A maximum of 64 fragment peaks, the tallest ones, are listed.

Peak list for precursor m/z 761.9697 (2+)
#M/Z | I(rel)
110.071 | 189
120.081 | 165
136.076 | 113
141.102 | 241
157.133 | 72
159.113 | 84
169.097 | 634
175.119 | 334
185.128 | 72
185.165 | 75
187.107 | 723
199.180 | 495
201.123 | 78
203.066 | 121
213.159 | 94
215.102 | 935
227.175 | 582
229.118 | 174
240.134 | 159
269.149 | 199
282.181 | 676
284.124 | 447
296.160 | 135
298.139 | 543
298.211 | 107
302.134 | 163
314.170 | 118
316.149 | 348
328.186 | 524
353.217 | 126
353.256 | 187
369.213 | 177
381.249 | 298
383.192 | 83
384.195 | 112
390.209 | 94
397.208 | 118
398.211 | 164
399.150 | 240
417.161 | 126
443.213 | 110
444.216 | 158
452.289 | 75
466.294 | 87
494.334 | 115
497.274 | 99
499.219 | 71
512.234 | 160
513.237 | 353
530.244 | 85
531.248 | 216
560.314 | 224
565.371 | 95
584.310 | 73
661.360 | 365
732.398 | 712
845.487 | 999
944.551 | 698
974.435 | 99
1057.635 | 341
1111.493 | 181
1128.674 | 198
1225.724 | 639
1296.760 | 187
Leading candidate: LLAPALVLATGLSQR - 0.99
Modified residues: none | Elemental formula: C69H123N19O19 | Theoretical neutral mass: 1521.9243 Da | Mass error: +0.4 ppm | Cleavages seen: 11 of 14 | Order not shown by the fragments: G11-L12, S13-Q14
Peaks accounted for: 175.119 (y1); 199.180 (a2); 227.175 (b2); 240.134 (APA internal); 282.181 (LAP internal); 298.211 (b3); 353.217 (LAPA internal); 381.249 (PALV internal); 390.209 (y3); 494.334 (PALVL internal); 560.314 (y5); 565.371 (PALVLA internal); 661.360 (y6); 732.398 (y7); 845.487 (y8); 944.551 (y9); 1057.635 (y10); 1128.674 (y11); 1225.724 (y12); 1296.760 (y13)

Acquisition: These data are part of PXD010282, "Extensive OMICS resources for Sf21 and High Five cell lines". Species listed for the study: Spodoptera frugiperda and Trichoplusia ni. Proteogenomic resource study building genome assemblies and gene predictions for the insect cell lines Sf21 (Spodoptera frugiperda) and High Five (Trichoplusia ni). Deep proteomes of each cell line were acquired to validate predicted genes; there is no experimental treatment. Experimental condition: strain: Sf21; material: cells; extract: tryptic peptides, high pH reversed-phase prefractionated; method: MaxQuant Andromeda peak list, HCD FTMS. Proteins were cut into peptides with trypsin. Processing: isotope clusters collapsed and converted to charge 1; other peaks left as measured.